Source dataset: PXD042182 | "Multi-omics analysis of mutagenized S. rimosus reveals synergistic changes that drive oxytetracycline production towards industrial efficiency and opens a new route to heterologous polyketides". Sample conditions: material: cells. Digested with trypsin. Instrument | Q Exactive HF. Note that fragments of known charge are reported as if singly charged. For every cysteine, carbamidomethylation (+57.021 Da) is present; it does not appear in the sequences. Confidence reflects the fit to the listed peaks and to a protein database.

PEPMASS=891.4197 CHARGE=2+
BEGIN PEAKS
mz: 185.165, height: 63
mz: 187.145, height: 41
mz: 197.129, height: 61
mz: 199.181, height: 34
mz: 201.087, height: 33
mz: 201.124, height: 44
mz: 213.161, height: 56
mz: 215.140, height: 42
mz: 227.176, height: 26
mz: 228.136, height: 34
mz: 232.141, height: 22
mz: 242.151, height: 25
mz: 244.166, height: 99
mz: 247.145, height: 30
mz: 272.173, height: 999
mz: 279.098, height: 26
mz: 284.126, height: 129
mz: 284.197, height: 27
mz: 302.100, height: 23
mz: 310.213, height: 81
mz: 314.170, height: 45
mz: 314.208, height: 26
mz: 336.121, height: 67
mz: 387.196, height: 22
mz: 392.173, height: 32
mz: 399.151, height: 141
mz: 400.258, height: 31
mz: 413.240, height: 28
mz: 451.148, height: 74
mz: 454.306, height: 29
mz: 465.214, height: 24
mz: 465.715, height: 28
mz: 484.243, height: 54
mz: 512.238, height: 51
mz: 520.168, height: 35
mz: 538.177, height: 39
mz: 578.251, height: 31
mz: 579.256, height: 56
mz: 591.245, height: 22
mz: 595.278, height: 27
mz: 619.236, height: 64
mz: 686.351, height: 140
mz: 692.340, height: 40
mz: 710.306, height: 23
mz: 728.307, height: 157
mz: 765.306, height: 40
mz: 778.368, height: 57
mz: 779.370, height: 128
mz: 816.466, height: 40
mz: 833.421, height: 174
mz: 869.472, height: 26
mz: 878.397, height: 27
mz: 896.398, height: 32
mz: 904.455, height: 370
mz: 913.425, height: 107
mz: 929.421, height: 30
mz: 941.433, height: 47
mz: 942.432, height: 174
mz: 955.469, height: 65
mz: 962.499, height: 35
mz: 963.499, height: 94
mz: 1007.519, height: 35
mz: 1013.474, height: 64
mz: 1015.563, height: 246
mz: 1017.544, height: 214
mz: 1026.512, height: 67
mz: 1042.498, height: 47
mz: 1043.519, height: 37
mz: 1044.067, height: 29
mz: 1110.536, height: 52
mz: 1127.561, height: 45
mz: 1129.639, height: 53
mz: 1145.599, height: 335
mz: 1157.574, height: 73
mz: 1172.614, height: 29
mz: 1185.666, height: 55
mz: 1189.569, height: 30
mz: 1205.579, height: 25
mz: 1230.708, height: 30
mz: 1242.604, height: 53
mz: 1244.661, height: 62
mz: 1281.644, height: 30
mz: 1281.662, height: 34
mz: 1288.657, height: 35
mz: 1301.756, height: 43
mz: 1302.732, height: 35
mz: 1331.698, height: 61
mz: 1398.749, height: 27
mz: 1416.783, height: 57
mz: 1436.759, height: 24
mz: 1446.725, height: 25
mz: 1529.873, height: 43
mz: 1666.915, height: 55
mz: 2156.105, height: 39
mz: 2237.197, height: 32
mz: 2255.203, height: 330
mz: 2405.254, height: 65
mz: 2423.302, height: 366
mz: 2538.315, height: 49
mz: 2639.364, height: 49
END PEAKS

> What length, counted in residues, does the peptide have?
Number of residues: 16.

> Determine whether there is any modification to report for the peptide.
No, there is none to report.

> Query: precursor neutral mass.
Using (m/z − 1.00728) × 2, the mass is 1780.825 Da.

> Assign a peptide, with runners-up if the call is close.
DGYDSVQIAFGEIDPR, very high

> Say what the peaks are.
272.173 y2, 387.196 y3, 686.351 y6, 833.421 y7, 904.455 y8, 1017.544 y9, 1145.599 y10, 1244.661 y11, 1331.698 y12, 1446.725 y13, 336.121 b3, 451.148 b4, 538.177 b5, 765.306 b7, 878.397 b8, 520.168 b5-18, 619.236 b6-18

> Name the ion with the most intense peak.
For m/z 272.173, the assignment is y2: the last 2 residues (PR), charge 1+.

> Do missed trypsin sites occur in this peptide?
No, none.

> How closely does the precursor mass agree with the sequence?
Referenced to the computed m/z of 891.4207, the error is -1.1 ppm.